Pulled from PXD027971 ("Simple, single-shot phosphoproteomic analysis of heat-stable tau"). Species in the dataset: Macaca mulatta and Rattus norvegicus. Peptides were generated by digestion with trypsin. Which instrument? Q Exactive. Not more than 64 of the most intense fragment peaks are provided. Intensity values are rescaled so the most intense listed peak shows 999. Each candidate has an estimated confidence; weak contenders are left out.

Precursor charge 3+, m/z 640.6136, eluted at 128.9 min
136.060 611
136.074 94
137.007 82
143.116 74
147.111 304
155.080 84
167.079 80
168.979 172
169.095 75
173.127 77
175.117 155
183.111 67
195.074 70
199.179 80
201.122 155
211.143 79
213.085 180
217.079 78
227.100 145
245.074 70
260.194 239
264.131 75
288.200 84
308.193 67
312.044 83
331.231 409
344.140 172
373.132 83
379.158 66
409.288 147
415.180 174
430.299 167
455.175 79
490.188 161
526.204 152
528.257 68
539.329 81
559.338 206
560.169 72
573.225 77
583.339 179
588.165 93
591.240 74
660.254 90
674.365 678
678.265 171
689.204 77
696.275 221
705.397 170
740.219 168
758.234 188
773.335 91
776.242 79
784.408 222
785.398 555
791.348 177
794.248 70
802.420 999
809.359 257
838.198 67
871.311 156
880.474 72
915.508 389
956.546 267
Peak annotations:
y1 +K 147.11
y2 +L 260.19
y3 +A 331.23
y4 +V 430.30
y5 +E 559.34
y6 +D 674.37
y7 +Q 802.42
y8 +I 915.51
y7-H2O 784.41
y7-NH3 785.40
b2-H2O 213.09
b5-H3PO4 526.20
b7-H3PO4 794.25
internal SL-CO 173.13
internal SL-H2O 183.11
internal SL 201.12
internal DE-CO 217.08
internal PE 227.10
internal DE 245.07
internal DEV 344.14
internal QDE 373.13
internal DEVA 415.18
Putative peptide: ETS[Phospho]PET[Phospho]SLIQDEVALK
Estimated confidence: very low, 30%
Runners-up: ETS[Phospho]PETS[Phospho]LIQDEVALK (very low, 30%); ET[Phospho]S[Phospho]PETSLIQDEVALK (very low, 15%); ET[Phospho]SPET[Phospho]SLIQDEVALK (very low, 5%); something unlisted (very low, 20%)
Source protein: Microtubule-associated protein 2 (Map2, P15146); Observed mass: 1918.819 Da